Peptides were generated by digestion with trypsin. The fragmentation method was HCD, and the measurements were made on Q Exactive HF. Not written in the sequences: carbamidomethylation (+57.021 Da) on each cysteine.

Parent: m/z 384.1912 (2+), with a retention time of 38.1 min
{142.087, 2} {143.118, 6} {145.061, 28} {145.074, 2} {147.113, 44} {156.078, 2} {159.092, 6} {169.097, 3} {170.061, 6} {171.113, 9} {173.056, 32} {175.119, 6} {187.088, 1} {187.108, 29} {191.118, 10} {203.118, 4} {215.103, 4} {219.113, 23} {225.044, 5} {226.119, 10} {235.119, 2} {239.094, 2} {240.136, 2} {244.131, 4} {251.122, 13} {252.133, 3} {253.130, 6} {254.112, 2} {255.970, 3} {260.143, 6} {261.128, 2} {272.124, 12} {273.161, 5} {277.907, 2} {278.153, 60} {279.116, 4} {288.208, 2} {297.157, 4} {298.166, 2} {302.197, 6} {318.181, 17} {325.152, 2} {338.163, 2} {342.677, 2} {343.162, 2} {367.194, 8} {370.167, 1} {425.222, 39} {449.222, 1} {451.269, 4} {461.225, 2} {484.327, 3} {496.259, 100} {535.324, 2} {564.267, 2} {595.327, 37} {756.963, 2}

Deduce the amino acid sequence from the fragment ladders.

Precursor m/z 384.1912 at 2+ works out to 766.368 Da neutral mass.

y ladder from the C-terminus, baseline water + proton = 19.018:
y1 147.113: +128.095 = K
y2 278.153: +131.040 = M
y3 425.222: +147.069 = F
y4 496.259: +71.037 = A
y5 595.327: +99.068 = V
Taking the last y ion from MH+ leaves 172.05 = a gap that may be D + G (this step gives no order)

b ions: N-terminus first, starting mass one proton (1.007):
b2 173.056: +172.049 = a gap that may be D + G (this step gives no order)
b3 272.124: +99.068 = V
b4 343.162: +71.038 = A
Taking water and the last b ion from MH+ leaves 406.20 = a gap (residues unknown)

These steps get as far as {172.049}VAFMK, leaving the gaps open.

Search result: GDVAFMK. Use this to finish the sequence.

172.049 Da is GD, whose residues add up to 172.048.
The peptide's calculated mass is 766.368 Da.

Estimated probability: 0.99
Marked peaks: {"143.118": "internal VA-CO", "145.061": "a_2", "147.113": "y_1", "171.113": "internal VA", "173.056": "b_2", "187.108": "internal DV-CO", "191.118": "internal AF-CO", "215.103": "internal DV", "219.113": "internal AF", "244.131": "a_3", "251.122": "internal FM-CO", "254.112": "b_3-H2O", "260.143": "y_2-H2O", "261.128": "y_2-NH3", "272.124": "b_3", "278.153": "y_2", "279.116": "internal FM", "298.166": "y_5²⁺", "318.181": "internal VAF", "325.152": "b_4-H2O", "343.162": "b_4", "425.222": "y_3", "449.222": "internal VAFM", "496.259": "y_4", "595.327": "y_5"}